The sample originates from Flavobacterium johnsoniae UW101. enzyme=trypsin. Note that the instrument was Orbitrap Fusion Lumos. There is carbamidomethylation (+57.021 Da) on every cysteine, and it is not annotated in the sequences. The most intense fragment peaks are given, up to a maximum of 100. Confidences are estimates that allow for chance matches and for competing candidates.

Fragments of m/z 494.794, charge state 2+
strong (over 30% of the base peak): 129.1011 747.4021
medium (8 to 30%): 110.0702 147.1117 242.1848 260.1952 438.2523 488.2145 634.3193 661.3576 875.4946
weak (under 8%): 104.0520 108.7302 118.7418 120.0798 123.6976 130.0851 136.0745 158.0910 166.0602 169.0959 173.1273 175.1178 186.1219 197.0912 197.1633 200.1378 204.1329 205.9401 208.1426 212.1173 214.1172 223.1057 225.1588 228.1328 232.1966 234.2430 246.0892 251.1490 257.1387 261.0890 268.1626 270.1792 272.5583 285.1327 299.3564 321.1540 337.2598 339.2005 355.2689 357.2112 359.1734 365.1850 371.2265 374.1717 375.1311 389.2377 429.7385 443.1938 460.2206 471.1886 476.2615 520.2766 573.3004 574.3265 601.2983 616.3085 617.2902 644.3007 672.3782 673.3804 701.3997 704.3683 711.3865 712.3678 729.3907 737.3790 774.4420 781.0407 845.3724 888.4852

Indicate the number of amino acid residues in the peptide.
Length: 8 residues.

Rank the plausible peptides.
LKLNMEIK - 99%

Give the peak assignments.
mz,ion
104.0520,imm M
129.1011,y1-H2O
130.0851,y1-NH3
147.1117,y1
200.1378,internal LN-CO
225.1588,b2-NH3
228.1328,internal LN
242.1848,b2
246.0892,internal NM
260.1952,y2
261.0890,internal ME
337.2598,b3-H2O
355.2689,b3
359.1734,internal LNM
371.2265,y3-H2O
374.1717,internal MEI
375.1311,internal NME
389.2377,y3
429.7385,y7-NH3++
438.2523,y7++
488.2145,internal LNME
520.2766,y4
616.3085,y5-H2O
617.2902,y5-NH3
634.3193,y5
701.3997,a6
711.3865,b6-H2O
712.3678,b6-NH3
729.3907,b6
747.4021,y6
875.4946,y7
Likely co-fragmented peptide: VNLSLANTR/2 at m/z 494.28, with y1 175.1178, b2 214.1172, y5 574.3265, y6 661.3576, y7 774.4420, y8 888.4852